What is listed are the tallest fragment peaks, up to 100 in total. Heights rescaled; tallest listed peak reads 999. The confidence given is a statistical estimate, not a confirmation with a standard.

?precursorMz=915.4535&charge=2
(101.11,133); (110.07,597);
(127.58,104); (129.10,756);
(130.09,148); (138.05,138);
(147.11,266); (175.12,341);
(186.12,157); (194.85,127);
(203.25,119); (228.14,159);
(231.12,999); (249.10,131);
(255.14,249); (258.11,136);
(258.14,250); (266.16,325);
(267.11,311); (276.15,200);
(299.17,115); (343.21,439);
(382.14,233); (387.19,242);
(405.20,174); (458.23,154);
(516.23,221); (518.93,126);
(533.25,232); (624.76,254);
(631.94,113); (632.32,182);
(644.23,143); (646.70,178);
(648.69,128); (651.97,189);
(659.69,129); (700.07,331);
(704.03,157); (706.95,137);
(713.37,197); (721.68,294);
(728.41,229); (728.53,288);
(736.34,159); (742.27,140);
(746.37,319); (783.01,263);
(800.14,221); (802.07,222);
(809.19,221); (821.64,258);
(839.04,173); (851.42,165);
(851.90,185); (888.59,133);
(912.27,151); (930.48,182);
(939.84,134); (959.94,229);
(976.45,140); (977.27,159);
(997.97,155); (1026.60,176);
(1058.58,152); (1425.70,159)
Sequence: KHEDFDKAINVQEEK
Confidence: high, 99%
Calculated mass: 1828.8955 Da
Cleavages seen: 10 of 14
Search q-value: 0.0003
Source protein: Spectrin alpha chain, non-erythrocytic 1 (Sptan1, P16546)
Taxon: Mus musculus
Residues whose order the peaks leave open: E3-D6, A8-I9
Annotation: 101.11: a1; 110.07: imm(H); 129.10: y1-H2O; 130.09: y1-NH3; 147.11: y1; 258.14: y2-H2O; 266.16: b2; 276.15: y2; 299.17: int AIN; 382.14: int HED; 387.19: y3-H2O; 405.20: y3; 516.23: y4-NH3; 533.25: y4; 632.32: y5; 713.37: b12 2+; 746.37: y6; 851.42: y14 2+; 930.48: y8; 1058.58: y9; 1425.70: b12

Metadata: The sample under study is from Mus musculus. Proteins were cut into peptides with trypsin. MS instrument: Q Exactive HF | fragmentation: HCD.